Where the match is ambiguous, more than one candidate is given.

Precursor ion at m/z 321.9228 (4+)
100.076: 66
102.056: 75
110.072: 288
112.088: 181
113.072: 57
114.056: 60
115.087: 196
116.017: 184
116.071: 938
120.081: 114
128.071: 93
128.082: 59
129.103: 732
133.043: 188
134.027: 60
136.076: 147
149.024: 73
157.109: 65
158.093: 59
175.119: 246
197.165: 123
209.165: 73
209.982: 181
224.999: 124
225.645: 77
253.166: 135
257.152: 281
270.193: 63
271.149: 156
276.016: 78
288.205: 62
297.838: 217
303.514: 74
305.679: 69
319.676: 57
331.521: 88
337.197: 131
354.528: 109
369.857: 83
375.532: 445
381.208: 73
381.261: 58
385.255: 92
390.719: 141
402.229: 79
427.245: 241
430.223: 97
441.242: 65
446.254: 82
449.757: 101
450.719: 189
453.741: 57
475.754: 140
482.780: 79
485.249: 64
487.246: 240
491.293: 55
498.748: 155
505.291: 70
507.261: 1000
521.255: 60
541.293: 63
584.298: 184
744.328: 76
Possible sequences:
1. IRC(+57.02)PPRTC(+57.02)PK: 0.55
2. KIRC(+57.02)PPRTC(+57.02)P: 0.25
3. another sequence or form: 0.20
Different peptides fit this precursor.
Observed mass: 1283.662 Da
Peak assignments (best match):
100.076: 66 (n/a)
102.056: 75 (n/a)
110.072: 288 (n/a)
112.088: 181 (immonium R-NH3)
113.072: 57 (n/a)
114.056: 60 (n/a)
115.087: 196 (n/a)
116.017: 184 (n/a)
116.071: 938 (n/a)
120.081: 114 (n/a)
128.071: 93 (n/a)
128.082: 59 (n/a)
129.103: 732 (y(1)-H2O)
133.043: 188 (immonium C(cam))
134.027: 60 (n/a)
136.076: 147 (n/a)
149.024: 73 (n/a)
157.109: 65 (n/a)
158.093: 59 (n/a)
175.119: 246 (n/a)
197.165: 123 (n/a)
209.165: 73 (n/a)
209.982: 181 (n/a)
224.999: 124 (n/a)
225.645: 77 (n/a)
253.166: 135 (b(2)-NH3)
257.152: 281 (n/a)
270.193: 63 (b(2))
271.149: 156 (n/a)
276.016: 78 (n/a)
288.205: 62 (n/a)
297.838: 217 (n/a)
303.514: 74 (n/a)
305.679: 69 (n/a)
319.676: 57 (n/a)
331.521: 88 (n/a)
337.197: 131 (n/a)
354.528: 109 (n/a)
369.857: 83 (n/a)
375.532: 445 (n/a)
381.208: 73 (n/a)
381.261: 58 (n/a)
385.255: 92 (n/a)
390.719: 141 (b(6)²⁺)
402.229: 79 (a(3))
427.245: 241 (n/a)
430.223: 97 (b(3))
441.242: 65 (b(7)²⁺)
446.254: 82 (n/a)
449.757: 101 (n/a)
450.719: 189 (n/a)
453.741: 57 (n/a)
475.754: 140 (n/a)
482.780: 79 (n/a)
485.249: 64 (n/a)
487.246: 240 (n/a)
491.293: 55 (n/a)
498.748: 155 (n/a)
505.291: 70 (n/a)
507.261: 1000 (n/a)
521.255: 60 (b(8)²⁺)
541.293: 63 (n/a)
584.298: 184 (n/a)
744.328: 76 (n/a)

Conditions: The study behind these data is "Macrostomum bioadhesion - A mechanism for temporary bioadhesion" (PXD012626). Sample from Macrostomum lignano. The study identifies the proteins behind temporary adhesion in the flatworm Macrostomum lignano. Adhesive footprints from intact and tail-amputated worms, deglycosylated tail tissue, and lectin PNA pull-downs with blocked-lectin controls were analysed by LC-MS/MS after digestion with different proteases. Experimental condition: strain: DV1; material: tail tissue; extract: deglycosylated. Enzyme used for proteolysis: Lys-N. Fragmentation by HCD; spectra measured on Q Exactive.